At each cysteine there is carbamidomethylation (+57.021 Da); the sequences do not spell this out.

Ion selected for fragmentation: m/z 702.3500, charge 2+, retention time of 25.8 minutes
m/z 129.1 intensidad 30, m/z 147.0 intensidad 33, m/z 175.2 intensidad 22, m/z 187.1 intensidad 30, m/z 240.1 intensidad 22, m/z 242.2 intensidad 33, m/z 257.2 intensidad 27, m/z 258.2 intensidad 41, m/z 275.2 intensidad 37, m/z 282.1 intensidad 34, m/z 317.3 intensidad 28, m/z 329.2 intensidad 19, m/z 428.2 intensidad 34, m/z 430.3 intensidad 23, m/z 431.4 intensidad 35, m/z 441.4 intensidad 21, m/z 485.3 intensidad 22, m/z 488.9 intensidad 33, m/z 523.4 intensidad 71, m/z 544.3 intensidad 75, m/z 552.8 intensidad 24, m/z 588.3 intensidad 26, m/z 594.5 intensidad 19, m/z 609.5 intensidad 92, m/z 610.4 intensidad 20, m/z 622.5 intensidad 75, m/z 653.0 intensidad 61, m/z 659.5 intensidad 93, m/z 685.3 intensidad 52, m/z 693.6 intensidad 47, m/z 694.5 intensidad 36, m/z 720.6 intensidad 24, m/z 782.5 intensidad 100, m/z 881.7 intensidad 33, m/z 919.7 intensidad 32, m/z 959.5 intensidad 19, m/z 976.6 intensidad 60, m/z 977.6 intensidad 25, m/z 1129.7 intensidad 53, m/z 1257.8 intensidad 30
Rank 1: VSLQGHGSDTFQK [99%]
Mods: none; Error: +1.0 ppm; Share of listed intensity explained: 63%; Cleavages seen: 9 of 12; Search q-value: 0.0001; Source protein: Multifunctional fusion protein (thiG, A0A2N9AY95); Position in protein: 66-78; Order not fixed by the main ion series: G7-D9, T10-F11
Peak assignments:
129.1	y_1-18
147.0	y_1
187.1	b_2
257.2	y_2-18
275.2	y_2
428.2	b_4
441.4	b_9^2
485.3	b_5
488.9	y_9^2
523.4	y_4
552.8	y_10^2
594.5	a_6
609.5	y_11^2
622.5	b_6
653.0	y_12^2
693.6	p-18^2
782.5	y_7
881.7	b_9
919.7	y_8
959.5	y_9-17
976.6	y_9
977.6	y_9 iso1
1129.7	b_11
1257.8	b_12

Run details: This sample is of Methylorubrum extorquens PA1 origin. Conditions of this sample: strain: PA1; material: bacterial cells. The protease here was trypsin. Instrument: Orbitrap Fusion; fragmentation: HCD. Fragment masses are of low resolution, good to about 0.5 m/z.